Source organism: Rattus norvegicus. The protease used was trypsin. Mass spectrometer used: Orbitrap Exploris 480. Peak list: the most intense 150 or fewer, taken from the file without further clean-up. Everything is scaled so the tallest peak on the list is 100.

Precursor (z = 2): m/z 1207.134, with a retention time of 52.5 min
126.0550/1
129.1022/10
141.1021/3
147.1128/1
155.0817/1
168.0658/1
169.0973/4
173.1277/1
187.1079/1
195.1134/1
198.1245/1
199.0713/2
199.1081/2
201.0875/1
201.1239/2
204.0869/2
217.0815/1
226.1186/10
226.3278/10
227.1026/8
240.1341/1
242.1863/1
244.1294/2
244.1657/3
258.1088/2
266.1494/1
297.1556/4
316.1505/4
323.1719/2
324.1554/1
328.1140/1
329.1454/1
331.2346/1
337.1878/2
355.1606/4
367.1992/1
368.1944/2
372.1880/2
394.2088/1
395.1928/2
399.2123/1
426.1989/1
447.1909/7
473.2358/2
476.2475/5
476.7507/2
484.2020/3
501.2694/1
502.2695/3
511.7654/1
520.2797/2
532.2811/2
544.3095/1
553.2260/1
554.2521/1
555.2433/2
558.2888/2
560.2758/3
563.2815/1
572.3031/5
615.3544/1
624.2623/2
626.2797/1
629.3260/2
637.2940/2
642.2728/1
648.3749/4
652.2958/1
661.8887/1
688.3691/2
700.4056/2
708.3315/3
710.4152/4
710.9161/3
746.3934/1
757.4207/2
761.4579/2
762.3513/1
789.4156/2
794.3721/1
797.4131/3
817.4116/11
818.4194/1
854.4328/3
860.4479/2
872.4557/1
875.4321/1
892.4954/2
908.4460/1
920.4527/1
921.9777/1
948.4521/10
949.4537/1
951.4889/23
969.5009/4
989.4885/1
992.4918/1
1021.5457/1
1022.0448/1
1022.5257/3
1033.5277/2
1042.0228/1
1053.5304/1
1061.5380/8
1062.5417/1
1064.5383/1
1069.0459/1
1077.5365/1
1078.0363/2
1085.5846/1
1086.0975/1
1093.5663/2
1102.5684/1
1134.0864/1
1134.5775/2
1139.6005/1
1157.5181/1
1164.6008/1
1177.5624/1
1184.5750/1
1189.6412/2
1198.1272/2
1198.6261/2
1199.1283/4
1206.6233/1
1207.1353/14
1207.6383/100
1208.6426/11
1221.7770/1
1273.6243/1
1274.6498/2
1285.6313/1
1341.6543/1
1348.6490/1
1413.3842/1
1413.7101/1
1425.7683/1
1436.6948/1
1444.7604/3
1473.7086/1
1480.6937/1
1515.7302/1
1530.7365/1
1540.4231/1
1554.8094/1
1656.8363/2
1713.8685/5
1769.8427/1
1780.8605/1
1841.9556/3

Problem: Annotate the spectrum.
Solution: 951.49 [b10-H2O], 1207.14 [precursor²⁺], 129.10 [y1-H2O], 1713.87 [y17], 572.30 [b6], 355.16 [b4-NH3], 1199.13 [precursor-H2O²⁺+2i], 969.50 [b10], 1444.76 [y14], 1841.96 [y18], 854.43 [b18-H2O²⁺], 1198.63 [precursor-H2O²⁺+i], 700.41 [b7], 473.24 [b5], 860.45 [y8], 629.33 [y12-NH3²⁺], 1656.84 [y16], 757.42 [b8], 1274.65 [y12], 1078.04 [b22²⁺+i], 372.19 [b4], 688.37 [y6], 789.42 [y7], 1198.13 [precursor-H2O²⁺], 331.23 [y3], 1021.55 [y20²⁺], 1077.54 [b22²⁺], 1134.09 [b23²⁺], 1085.58 [y21²⁺], 1139.60 [b12], 1069.05 [b22-NH3²⁺], 1102.57 [y10], 989.49 [y9], 242.19 [y2-H2O], 1042.02 [b21²⁺], 147.11 [y1], 1022.04 [y20²⁺+i], 544.31 [a6]

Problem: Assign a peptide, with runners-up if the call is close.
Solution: GADKTVKGPDGLTALEATDNQAIK (confidence 99%)

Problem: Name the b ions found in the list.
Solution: b4, b5, b6, b7, b8, b10, b12, b21, b22 and b23.

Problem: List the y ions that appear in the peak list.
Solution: y1, y3, y6, y7, y8, y9, y10, y12, y14, y16, y17, y18, y20 and y21.